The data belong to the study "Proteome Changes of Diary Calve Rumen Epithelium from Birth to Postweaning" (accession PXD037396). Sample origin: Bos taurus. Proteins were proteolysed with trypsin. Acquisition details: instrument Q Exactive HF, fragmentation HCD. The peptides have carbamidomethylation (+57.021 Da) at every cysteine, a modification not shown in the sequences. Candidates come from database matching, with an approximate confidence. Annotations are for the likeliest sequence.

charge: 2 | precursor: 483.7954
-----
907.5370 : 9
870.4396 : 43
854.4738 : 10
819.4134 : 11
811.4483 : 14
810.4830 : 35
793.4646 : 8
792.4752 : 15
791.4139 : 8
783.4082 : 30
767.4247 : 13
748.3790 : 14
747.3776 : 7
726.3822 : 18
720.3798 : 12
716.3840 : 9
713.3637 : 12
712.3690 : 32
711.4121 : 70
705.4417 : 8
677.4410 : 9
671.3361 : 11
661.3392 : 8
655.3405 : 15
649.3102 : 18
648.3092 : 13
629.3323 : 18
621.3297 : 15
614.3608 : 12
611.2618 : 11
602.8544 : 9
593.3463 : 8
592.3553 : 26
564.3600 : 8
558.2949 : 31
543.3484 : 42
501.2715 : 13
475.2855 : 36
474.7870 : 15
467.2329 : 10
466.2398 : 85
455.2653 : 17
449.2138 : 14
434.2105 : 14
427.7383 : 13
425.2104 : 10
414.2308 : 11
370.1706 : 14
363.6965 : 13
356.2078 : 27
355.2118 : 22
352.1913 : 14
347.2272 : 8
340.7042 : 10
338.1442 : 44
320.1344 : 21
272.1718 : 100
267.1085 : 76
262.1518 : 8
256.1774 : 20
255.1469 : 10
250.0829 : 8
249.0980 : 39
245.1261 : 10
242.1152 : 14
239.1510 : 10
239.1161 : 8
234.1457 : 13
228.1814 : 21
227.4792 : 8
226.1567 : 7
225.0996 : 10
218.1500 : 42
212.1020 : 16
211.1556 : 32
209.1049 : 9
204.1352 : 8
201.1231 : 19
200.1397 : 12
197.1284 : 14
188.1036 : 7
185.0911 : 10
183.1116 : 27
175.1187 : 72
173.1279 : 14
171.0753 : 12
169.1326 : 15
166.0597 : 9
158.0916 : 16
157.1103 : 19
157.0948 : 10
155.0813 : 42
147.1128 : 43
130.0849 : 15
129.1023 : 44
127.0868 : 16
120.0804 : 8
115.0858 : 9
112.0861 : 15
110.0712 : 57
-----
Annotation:
* 175.1187 = y1
* 262.1518 = y2
* 614.3608 = y6
* 711.4121 = y7
* 356.2078 = y7++
* 810.4830 = y8
* 256.1774 = b2
* 592.3553 = b6
* 705.4417 = b7
* 792.4752 = b8
* 158.0916 = y1-NH3
* 245.1261 = y2-NH3
* 793.4646 = y8-NH3
* 239.1510 = b2-NH3
* 228.1814 = a2
* 564.3600 = a6
* 677.4410 = a7
* 474.7870 = p-H2O++
* 475.2855 = p-NH3++
* 112.0861 = imm(R-NH3)
Sequence: RVPPAALSR - almost certain
Theoretical neutral mass: 965.5770 Da | Precursor error: -0.8 ppm | Intensity explained: 22% | Cleavages seen: 6 of 8 | Observed mass: 965.576 Da | Order not fixed by the main ion series: P4-A6
Probably co-isolated: LSSHPVLSK (2+), giving y1 147.1128, b2 201.1231, y2 234.1457, y3 347.2272, b4 425.2104, y5 543.3484, y8 854.4738